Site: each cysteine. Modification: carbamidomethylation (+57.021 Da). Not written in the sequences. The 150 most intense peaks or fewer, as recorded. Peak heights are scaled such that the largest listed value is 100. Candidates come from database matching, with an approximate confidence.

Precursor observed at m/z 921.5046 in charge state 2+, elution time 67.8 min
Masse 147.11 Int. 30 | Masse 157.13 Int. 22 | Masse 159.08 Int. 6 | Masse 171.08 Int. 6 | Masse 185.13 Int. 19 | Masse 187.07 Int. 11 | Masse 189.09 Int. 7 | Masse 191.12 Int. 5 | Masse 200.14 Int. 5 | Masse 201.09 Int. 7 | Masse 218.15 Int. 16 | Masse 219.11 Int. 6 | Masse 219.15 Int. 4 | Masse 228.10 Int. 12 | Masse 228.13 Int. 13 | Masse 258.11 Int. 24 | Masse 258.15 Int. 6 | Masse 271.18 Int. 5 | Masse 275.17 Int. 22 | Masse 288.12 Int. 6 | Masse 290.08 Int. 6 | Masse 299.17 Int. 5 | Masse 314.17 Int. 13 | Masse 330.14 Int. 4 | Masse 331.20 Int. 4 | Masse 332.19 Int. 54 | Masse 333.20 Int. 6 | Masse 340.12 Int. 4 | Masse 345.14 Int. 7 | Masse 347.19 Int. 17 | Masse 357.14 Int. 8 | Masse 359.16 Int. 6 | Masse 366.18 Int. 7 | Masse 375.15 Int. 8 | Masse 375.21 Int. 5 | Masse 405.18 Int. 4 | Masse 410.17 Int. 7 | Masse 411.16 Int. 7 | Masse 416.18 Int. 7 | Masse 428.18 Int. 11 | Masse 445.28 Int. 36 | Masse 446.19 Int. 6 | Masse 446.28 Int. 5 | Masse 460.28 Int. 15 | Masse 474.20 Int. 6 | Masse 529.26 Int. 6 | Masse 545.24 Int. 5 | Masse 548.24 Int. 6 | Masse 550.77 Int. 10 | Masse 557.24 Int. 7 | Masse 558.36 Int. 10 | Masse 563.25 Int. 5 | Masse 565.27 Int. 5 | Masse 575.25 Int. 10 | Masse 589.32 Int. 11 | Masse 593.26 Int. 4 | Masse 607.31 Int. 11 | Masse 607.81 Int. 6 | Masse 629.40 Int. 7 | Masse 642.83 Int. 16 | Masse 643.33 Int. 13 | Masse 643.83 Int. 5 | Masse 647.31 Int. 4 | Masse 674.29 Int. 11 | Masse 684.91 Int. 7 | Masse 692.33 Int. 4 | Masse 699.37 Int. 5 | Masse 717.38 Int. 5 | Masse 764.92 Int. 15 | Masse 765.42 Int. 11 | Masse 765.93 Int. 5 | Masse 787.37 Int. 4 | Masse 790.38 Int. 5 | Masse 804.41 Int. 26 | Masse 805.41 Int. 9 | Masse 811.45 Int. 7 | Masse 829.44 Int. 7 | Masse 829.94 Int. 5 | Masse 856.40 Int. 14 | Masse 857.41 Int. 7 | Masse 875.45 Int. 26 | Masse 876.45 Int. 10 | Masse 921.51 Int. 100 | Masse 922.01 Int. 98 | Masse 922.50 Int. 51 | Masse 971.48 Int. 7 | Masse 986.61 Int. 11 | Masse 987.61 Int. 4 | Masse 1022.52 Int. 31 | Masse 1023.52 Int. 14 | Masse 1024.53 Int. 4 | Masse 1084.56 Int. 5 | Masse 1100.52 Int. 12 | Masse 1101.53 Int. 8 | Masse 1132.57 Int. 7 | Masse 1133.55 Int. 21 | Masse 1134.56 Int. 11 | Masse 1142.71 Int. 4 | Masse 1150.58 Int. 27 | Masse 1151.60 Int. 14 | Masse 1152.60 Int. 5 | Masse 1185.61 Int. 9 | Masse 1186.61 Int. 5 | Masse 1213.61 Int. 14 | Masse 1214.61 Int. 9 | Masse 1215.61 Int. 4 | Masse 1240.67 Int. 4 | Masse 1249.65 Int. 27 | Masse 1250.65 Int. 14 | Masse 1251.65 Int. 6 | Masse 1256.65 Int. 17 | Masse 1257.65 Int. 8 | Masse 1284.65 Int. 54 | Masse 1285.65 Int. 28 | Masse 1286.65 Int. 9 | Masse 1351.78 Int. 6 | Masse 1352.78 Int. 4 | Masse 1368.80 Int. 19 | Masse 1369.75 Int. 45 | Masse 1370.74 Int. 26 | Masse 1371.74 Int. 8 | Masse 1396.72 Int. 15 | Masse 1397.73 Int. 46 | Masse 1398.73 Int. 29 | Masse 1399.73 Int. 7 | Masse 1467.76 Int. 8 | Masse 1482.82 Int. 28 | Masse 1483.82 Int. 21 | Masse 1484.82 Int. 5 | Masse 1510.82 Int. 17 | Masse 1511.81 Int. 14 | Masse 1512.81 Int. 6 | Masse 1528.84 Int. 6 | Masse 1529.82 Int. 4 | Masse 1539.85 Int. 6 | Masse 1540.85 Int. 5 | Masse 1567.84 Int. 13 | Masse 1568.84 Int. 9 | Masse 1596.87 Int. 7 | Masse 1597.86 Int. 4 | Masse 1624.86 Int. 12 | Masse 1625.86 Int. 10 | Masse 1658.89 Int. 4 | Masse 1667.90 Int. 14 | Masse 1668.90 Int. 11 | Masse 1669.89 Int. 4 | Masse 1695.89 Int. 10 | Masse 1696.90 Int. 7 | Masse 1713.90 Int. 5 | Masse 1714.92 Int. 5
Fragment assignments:
921.51: precursor++
922.01: precursor++ isotope
1284.65: b11
332.19: y4
922.50: precursor++ 2nd isotope
1397.73: b12
445.28: y5
147.11: y1
1398.73: b12 isotope
1482.82: a13
1285.65: b11 isotope
157.13: a2
275.17: y3
1483.82: a13 isotope
1368.80: y13
185.13: b2
1510.82: b13
1256.65: a11
642.83: b11++
218.15: y2
764.92: y14++
1213.61: b10
1511.81: b13 isotope
1667.90: a16
856.40: b7
643.33: b11++ isotope
314.17: b3
228.13: int(LGG)
1567.84: b14
1624.86: b15
1100.52: b9
607.31: b10++
765.42: y14++ isotope
1668.90: a16 isotope
986.61: y10
550.77: b9++
1625.86: b15 isotope
1695.89: b16
558.36: y6
1568.84: b14 isotope
1185.61: a10
1214.61: b10 isotope
1286.65: b11 2nd isotope
1257.65: a11 isotope
1101.53: b9 isotope
629.40: y7
1399.73: b12 2nd isotope
684.91: y13++
1696.90: b16 isotope
1596.87: a15
857.41: b7 isotope
829.44: y15++
1351.78: y13-NH3
333.20: y4 isotope
1539.85: a14
607.81: b10++ isotope
258.15: y3-NH3
1512.81: b13 2nd isotope
290.08: int(EC)
474.20: b4
1528.84: y14
1484.82: a13 2nd isotope
299.17: int(LGGA)
446.28: y5 isotope
1540.85: a14 isotope
643.83: b11++ 2nd isotope
699.37: b12++
1186.61: a10 isotope
765.93: y14++ 2nd isotope
200.14: y2-H2O
829.94: y15++ isotope
1597.86: a15 isotope
1142.71: y11
1669.89: a16 2nd isotope
987.61: y10 isotope
1215.61: b10 2nd isotope
1352.78: y13-NH3 isotope
Proposed peptides:
#1 ALECPERPFLAILGGAK (prob. 0.99)
Mods: only the fixed ones | Molecular formula: C83H136N22O23S | Monoisotopic mass: 1840.9869 Da | Error: +4.2 ppm | Bonds covered: 13 of 16 | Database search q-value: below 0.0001
Likely co-fragmented peptide: STGEAFVQFASQEIAEK/2 at m/z 921.45, with b2 189.09, y3 347.19, b4 375.15, y4 460.28, y5 589.32, b6 593.26, b7 692.33, y6 717.38, y7 804.41, y8 875.45, y9 1022.52, y10 1150.58, y11 1249.65, y12 1396.72, y13 1467.76

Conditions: Sample source (organism): Zalophus californianus. The digesting enzyme was trypsin. Data were collected on Orbitrap Fusion Lumos.